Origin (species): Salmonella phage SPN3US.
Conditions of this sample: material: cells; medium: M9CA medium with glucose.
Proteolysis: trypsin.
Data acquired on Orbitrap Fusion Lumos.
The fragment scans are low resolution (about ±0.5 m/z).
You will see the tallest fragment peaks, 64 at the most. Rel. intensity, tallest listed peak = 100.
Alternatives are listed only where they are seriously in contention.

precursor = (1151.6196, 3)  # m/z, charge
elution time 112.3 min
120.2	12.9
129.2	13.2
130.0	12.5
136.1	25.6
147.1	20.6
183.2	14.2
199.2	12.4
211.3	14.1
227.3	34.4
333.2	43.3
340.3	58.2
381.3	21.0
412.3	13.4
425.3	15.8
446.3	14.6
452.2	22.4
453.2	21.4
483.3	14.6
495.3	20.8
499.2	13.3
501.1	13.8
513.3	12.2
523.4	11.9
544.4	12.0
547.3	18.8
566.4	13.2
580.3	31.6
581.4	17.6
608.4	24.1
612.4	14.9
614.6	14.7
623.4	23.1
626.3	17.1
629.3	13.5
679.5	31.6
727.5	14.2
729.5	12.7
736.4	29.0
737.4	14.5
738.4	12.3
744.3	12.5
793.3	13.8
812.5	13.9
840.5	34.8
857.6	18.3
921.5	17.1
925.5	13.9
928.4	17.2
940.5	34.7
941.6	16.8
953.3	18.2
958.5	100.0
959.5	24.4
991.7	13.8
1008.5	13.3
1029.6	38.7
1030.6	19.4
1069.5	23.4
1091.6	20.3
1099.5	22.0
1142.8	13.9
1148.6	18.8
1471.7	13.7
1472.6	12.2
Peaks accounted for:
ion	m/z
immonium Y	136.1
y1	147.1
y2	333.2
y3	446.3
y4	547.3
b12++	623.4
y11++	629.3
b14++	736.4
b16-H2O++ or b8-NH3	840.5
b8	857.6
b9	928.4
y8-H2O	940.5
y8-H2O M+1	941.6
y8	958.5
y8 M+1	959.5
y19++	991.7
y9	1029.6
y9 M+1	1030.6
b10	1091.6
y10	1142.8
b11	1148.6
b14	1471.7
b14 M+1	1472.6
Interpretation: KASQNTLNAYGPLLPELLGGSADLAPSNLTIWK
How sure: 50%
Runners-up: KASQNTLNAYGPILPELLGGSADLAPSNLTIWK (prob. 50%)
These differ only by I and L, which have the same mass.